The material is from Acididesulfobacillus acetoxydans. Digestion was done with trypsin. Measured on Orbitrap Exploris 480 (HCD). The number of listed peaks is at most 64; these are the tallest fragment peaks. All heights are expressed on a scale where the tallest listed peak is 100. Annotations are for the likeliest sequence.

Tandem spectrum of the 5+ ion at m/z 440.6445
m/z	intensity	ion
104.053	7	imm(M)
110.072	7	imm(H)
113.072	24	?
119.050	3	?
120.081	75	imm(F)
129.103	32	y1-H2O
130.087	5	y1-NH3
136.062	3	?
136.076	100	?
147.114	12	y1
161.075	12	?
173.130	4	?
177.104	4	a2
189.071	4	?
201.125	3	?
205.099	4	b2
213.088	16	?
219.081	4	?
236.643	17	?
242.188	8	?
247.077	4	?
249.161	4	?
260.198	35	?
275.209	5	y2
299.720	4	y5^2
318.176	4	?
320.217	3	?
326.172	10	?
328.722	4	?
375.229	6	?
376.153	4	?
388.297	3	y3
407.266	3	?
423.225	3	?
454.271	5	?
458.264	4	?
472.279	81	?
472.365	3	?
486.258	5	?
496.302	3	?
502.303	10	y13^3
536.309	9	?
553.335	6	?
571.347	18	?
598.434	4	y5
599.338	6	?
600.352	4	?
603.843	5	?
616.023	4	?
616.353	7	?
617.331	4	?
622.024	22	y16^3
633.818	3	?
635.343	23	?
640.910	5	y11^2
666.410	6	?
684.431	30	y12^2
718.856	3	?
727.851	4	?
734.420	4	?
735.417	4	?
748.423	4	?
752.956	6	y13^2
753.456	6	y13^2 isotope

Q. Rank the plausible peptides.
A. FGMDMIHSPNRLTTPLIKK, probability 99%
Likely interfering peptide: IKELSLYPDLK (3+), giving 242.188 = b2, 260.198 = y2, 375.229 = y3, 472.279 = y4, 571.347 = b5, 635.343 = y5